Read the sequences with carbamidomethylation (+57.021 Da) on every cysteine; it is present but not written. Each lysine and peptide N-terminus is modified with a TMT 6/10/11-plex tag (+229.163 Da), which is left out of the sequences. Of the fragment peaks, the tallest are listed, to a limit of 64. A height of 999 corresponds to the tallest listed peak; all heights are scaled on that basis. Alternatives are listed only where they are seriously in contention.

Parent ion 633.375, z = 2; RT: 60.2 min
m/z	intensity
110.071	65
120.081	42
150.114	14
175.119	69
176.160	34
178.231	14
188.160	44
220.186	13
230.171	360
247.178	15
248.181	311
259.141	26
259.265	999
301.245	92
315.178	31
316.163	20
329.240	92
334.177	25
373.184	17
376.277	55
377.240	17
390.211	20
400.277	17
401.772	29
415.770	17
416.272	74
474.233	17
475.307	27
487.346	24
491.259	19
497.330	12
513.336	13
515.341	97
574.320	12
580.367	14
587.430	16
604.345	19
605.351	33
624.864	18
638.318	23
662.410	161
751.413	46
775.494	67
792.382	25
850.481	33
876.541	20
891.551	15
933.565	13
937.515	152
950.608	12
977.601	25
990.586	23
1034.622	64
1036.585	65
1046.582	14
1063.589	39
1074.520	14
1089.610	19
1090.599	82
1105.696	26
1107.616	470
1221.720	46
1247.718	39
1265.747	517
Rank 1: VSVFLTGGTR
Conf.: 99%
Mods: only the fixed ones | Formula: C54[13C]4H97N14[15N]O16 | Cleavages seen: 9 of 9 | Protein: Sporulation protein YkvU (ykvU, O31686) | Residues: 430-439 | Precursor neutral mass: 1264.735 Da
Fragment assignments: 120.081 [imm F], 175.119 [y1], 230.171 [whole tag], 259.141 [y2-NH3], 301.245 [a1], 315.178 [y3-H2O], 316.163 [y3-NH3], 329.240 [b1], 334.177 [internal-SVF], 373.184 [y4-NH3], 390.211 [y4], 416.272 [b2], 474.233 [y5-NH3], 487.346 [a3], 491.259 [y5], 497.330 [b3-H2O], 515.341 [b3], 604.345 [y6], 624.864 [parent-NH3++], 662.410 [b4], 751.413 [y7], 775.494 [b5], 850.481 [y8], 876.541 [b6], 933.565 [b7], 937.515 [y9], 990.586 [b8], 1265.747 [parent]

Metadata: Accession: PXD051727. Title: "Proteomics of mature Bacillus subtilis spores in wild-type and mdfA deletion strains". Sample source (organism): Bacillus subtilis PY79. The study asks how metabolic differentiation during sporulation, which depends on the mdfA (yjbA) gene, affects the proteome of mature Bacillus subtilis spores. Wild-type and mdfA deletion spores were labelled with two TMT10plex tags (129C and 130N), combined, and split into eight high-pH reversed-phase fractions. Conditions of this sample: strain: PY79; material: mature spores; extract: high pH reversed-phase peptide fraction; fraction: 8. Digestion: trypsin. The peptides were measured on Orbitrap Fusion.